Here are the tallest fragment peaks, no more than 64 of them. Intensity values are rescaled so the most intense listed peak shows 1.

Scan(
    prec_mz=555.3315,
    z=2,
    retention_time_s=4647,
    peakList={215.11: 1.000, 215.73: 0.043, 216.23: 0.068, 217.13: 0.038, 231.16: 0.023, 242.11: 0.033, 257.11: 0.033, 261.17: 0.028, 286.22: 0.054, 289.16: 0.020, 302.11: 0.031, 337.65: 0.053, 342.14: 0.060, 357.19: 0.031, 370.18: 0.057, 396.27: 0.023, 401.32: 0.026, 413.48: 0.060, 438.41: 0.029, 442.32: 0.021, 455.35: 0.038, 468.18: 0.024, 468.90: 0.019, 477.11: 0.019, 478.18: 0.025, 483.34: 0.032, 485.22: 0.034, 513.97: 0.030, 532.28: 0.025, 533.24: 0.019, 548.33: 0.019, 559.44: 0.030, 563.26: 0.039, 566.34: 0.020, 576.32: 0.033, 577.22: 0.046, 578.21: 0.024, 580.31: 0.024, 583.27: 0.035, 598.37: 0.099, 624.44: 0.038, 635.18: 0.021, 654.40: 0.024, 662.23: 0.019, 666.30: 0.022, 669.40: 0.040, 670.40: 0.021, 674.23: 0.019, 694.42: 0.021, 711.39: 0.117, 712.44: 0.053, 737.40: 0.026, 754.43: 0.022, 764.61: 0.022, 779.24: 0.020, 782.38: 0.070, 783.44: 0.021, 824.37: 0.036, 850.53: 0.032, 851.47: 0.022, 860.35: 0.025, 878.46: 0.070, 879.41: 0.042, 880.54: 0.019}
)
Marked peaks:
- 215.11: y2
- 286.22: y3
- 242.11: b3
- 370.18: b4
- 483.34: b5
- 598.37: b6
- 711.39: b7
- 824.37: b8
- 850.53: y8-H2O
- 580.31: b6-H2O
- 694.42: b7-NH3
- 878.46: b9-NH3
- 342.14: a4
- 712.44: b7 M+1
- 879.41: b9-NH3 M+1
Candidate: LGAQLDILAPV (near certain, 99%)
PTMs: none | Share of listed intensity explained: 54% | Bond coverage: 7 of 10 | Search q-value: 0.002 | Precursor neutral mass: 1108.648 Da | Termini: one end was not made by the enzyme | Residues whose order the peaks leave open: L1-A3, P10-V11

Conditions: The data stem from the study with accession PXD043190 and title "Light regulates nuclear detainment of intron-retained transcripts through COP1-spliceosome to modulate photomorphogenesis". The sample analysed here came from Arabidopsis thaliana. Experimental condition: genotype: DCS6 overexpression (YFP tag); treatment: immunoprecipitation bait DCS6 (YFP tag). Digestion: trypsin. Precursors were fragmented using HCD; instrument: Orbitrap Fusion. Fragments were measured at unit resolution, so match them within 0.5 m/z.